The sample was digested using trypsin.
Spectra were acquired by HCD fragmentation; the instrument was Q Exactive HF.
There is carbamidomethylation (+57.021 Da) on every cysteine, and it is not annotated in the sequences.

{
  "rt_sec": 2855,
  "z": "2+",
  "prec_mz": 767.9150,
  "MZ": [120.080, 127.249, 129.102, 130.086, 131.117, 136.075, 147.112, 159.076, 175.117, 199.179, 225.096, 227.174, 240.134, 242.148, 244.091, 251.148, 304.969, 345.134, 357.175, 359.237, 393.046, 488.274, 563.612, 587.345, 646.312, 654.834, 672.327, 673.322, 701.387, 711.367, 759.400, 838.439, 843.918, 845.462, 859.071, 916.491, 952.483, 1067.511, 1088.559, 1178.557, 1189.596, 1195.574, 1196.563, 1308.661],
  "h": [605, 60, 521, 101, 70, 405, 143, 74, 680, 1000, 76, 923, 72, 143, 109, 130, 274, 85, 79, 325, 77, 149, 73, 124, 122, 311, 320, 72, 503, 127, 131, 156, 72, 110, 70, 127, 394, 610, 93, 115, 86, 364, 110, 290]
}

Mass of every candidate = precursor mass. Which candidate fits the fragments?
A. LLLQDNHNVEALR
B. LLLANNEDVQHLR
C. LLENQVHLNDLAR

Result: A, LLLQDNHNVEALR. b and y ions matched in the spectrum: 13 for A, 6 for B and 8 for C.

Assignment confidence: very strong
Annotation: 175.12 [y1], 199.18 [a2], 227.17 [b2], 242.15 [internal-LQ], 244.09 [internal-QD], 357.18 [internal-LQD], 359.24 [y3], 488.27 [y4], 587.35 [y5], 646.31 [y11-NH3++], 654.83 [y11++], 701.39 [y6], 711.37 [y12++], 759.40 [precursor-NH3++], 838.44 [y7], 952.48 [y8], 1067.51 [y9], 1178.56 [y10-NH3], 1195.57 [y10], 1308.66 [y11]